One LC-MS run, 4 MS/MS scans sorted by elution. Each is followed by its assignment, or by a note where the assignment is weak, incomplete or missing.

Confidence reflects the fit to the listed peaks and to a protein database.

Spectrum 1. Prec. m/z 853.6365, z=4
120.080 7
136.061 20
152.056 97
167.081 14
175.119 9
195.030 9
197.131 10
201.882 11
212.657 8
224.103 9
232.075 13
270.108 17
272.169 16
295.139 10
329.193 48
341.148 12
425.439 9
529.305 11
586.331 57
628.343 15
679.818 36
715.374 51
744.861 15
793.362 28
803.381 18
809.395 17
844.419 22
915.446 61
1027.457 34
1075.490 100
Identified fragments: y(1) at 175.119; int C[Carbamidomethyl]A at 232.075; int PN[Deamidated]G at 270.108; y(2) at 272.169; y(3) at 329.193; int APN[Deamidated]G at 341.148; y(5) at 529.305; y(6) at 586.331; y(13)++ at 679.818; y(7) at 715.374; y(8) at 844.419; y(9) at 915.446; b(22)++ at 1027.457; y(10) at 1075.490
Interpretation: GAPGS[Phospho]PTQERPAGGLGEAPN[Deamidated]GAPSVC[Carbamidomethyl]AEEGSLGPR
Confidence: very likely
Modifications: phosphorylation on S5, deamidation on N20 and carbamidomethylation on C26
Share of listed intensity explained: 62%
Protein match: Beta/gamma crystallin domain-containing protein 1 (CRYBG1, Q9Y4K1)
Protein positions: 295-329

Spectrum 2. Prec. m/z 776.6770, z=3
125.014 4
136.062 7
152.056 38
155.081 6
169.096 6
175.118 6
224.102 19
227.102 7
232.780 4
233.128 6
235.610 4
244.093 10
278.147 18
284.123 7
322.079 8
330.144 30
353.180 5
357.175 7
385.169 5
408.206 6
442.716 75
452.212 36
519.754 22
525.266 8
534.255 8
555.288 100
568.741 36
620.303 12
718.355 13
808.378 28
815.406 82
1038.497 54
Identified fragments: int GP at 155.081; int PA at 169.096; y(1) at 175.118; int PE at 227.102; b(3) at 244.093; y(5)++ at 278.147; int GPE at 284.123; int PGS[Phospho] at 322.079; b(4) at 357.175; int EPAS at 385.169; y(7)++ at 408.206; y(8)-H3PO4++ at 442.716; int PAGPE at 452.212; y(10)-H3PO4++ at 519.754; b(6) at 525.266; y(5) at 555.288; y(10)++ at 568.741; y(6) at 718.355; b(9) at 808.378; y(7) at 815.406; y(10)-H3PO4 at 1038.497
Interpretation: AN[Deamidated]GLPAGPEPASEPGS[Phospho]PYPEGPR
Confidence: very likely
Modifications: deamidation on N2 and phosphorylation on S16
Share of listed intensity explained: 80%
Protein match: Pleckstrin homology domain-containing family A member 6 (PLEKHA6, Q9Y2H5)
Protein positions: 236-258

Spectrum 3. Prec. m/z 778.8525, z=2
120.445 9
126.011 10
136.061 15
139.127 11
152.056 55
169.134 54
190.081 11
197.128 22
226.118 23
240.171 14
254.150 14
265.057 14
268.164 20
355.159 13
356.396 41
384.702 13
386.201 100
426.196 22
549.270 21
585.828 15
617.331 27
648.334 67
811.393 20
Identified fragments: y(2) at 190.081; int PVG at 254.150; b(2) at 265.057; int PGI at 268.164; int PQE at 355.159; y(4) at 386.201; int PQEA at 426.196; b(6)-H3PO4 at 549.270; b(7)-H3PO4 at 648.334; y(8) at 811.393
Interpretation: S[Phospho]PDPGIVPQEAPVGN
Confidence: very likely
Modifications: phosphorylation on S1
Share of listed intensity explained: 49%
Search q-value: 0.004
Protein match: Protein transport protein Sec16A (SEC16A, O15027)
Protein positions: 2022-2036

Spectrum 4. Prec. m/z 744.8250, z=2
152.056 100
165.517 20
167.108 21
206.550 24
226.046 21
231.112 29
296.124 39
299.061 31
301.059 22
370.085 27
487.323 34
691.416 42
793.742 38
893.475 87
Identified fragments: b(3) at 370.085; y(4) at 487.323; y(6) at 691.416; y(8) at 893.475
Interpretation: MAS[Phospho]PESDFGINLK
Confidence: likely

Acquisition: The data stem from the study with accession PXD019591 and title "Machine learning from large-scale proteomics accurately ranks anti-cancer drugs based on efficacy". Sample: Homo sapiens. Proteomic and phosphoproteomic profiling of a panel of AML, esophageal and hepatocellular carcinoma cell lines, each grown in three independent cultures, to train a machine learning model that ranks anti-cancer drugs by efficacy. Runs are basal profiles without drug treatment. Experimental condition: material: cancer cell line. Digestion was done with trypsin. Spectra were acquired on Q Exactive Plus.